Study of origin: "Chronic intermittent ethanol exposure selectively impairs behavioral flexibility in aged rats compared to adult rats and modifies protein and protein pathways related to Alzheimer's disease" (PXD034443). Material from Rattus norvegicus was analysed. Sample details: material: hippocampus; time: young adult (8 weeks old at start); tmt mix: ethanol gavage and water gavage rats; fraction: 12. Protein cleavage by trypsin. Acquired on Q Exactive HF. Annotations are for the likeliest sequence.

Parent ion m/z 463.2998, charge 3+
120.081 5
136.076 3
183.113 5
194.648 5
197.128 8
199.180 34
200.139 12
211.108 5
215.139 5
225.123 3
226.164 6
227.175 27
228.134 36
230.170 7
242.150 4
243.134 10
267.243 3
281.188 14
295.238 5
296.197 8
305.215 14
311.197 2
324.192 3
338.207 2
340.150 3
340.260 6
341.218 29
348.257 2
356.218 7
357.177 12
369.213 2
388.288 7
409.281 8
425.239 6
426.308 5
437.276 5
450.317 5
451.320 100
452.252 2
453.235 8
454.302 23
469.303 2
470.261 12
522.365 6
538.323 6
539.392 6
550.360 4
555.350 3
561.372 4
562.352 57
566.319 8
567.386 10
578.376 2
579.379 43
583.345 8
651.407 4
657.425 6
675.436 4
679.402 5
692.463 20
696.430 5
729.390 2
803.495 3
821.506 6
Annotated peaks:
- y1 +K[TMTpro], 451.320
- y1^2+, 226.164
- y2 +Q, 579.379
- y3 +L, 692.463
- y4 +E, 821.506
- b2 +LL, 227.175
- b3 +L, 340.260
- b4 +N, 454.302
- b5 +L, 567.386
- b6 +E, 696.430
- y2-NH3, 562.352
- y3-NH3, 675.436
- y4-H2O, 803.495
- b4-NH3, 437.276
- b5-NH3, 550.360
- b6-NH3, 679.402
- a2, 199.180
- a4, 426.308
- a5, 539.392
- internal LN-CO, 200.139
- internal LE-CO, 215.139
- internal LE-H2O, 225.123
- internal LN, 228.134
- internal LQ, 242.150
- internal LE, 243.134
- internal LEL-H2O, 338.207
- internal LLN, 341.218
- internal LEL, 356.218
- internal NLE, 357.177
- internal LNLE, 470.261
- cleaved tag, 305.215
Sequence: LLLNLELQK[TMTpro] (99%)
Elemental formula: C58[13C]7H115N13[15N]2O17 | Calculated monoisotopic mass: 1386.8771 Da | Precursor error: +0.3 ppm | Matched intensity: 75% | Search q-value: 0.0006 | Taxon: Rattus norvegicus | Precursor neutral mass: 1386.878 Da | Order taken from the database: none